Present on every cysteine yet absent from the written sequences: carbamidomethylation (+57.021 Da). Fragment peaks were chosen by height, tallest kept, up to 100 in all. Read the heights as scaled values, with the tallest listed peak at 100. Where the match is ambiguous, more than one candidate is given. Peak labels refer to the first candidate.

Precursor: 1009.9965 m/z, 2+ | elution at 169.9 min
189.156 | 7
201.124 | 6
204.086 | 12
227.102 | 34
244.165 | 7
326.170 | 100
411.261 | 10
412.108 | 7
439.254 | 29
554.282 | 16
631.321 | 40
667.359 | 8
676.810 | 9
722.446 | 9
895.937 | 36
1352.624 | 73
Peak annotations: 631.321 y5; 1352.624 y12; 676.810 y12++; 895.937 y16++; 326.170 b3 +VEP; 554.282 b5 +EV; 667.359 b6 +I; 201.124 a2; 227.102 internal-EP; 439.254 internal-PEVI
Call: VEPEVIPDGDHSLPVCQK (strong, 90%)
Theoretical neutral mass: 2017.9779 Da
Mass error: +0.3 ppm
Intensity explained: 87%
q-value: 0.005
From protein: Fructose-bisphosphate aldolase (TRIADDRAFT_38271, B3S803)
Protein positions: 184-201
Precursor neutral mass: 2017.978 Da
Termini: one end was not made by the enzyme

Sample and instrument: Sample species: Trichoplax sp. H2. The digest was prepared with trypsin. Recorded with HCD fragmentation (instrument: Q Exactive).